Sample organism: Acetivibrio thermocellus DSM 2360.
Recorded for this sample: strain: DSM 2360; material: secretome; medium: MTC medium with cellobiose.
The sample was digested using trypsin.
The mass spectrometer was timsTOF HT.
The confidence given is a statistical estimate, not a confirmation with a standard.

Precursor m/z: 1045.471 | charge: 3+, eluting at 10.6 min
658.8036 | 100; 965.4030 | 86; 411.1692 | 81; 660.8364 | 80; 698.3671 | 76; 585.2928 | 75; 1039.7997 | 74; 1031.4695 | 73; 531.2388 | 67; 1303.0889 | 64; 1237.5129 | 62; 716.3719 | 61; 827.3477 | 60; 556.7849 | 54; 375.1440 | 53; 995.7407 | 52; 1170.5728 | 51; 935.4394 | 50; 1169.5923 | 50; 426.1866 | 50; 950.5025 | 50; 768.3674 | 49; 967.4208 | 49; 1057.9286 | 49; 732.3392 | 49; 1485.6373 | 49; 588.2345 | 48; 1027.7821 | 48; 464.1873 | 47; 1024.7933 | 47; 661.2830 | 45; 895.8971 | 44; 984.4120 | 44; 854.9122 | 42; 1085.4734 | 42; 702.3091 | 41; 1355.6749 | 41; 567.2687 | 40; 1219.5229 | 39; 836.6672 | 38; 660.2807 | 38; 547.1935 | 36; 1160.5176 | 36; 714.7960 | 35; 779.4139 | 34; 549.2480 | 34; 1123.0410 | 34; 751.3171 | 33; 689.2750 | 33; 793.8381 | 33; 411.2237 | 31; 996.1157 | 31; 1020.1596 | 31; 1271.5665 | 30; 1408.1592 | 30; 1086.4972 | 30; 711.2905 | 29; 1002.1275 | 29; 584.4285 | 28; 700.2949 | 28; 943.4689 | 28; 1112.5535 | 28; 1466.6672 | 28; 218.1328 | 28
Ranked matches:
* NTSDIESAFGDGAYATAFM[Oxidation]GPW[Dioxidation]VISSYTK	toss-up, 40%
Precursor neutral mass: 3133.391 Da
Peaks accounted for: {"y(3)": 411.2237, "y(5)": 585.2928, "y(6)": 698.3671, "y(9)": 1112.5535, "y(9)²⁺": 556.7849, "y(10)": 1169.5923, "y(11)²⁺": 658.8036, "y(12)²⁺": 732.3392, "y(16)²⁺": 935.4394, "y(20)²⁺": 1085.4734, "b(5)": 531.2388, "b(6)": 660.2807, "b(9)": 965.4030, "y(5)-H2O": 567.2687, "prec-NH3³⁺": 1039.7997}